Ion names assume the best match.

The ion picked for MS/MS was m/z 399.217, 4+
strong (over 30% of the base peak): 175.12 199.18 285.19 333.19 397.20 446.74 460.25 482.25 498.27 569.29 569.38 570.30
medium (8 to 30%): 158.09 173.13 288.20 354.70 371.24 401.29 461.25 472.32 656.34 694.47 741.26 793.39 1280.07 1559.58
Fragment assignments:
175.12 → y1
333.19 → y3
461.25 → y5
656.34 → b5
793.39 → b6
397.20 → b6(2+)
446.74 → b7(2+)
482.25 → b8(2+)
158.09 → y1-NH3
Call: ERELQHVALGGAGTR
Estimated confidence: 0.99
Monoisotopic mass: 1592.8383 Da
Matched intensity: 38%
Precursor neutral mass: 1592.839 Da

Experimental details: The biological material was derived from Mus musculus. Proteins were proteolysed with trypsin. Fragmentation was carried out by HCD, with Orbitrap Exploris 480 as the instrument.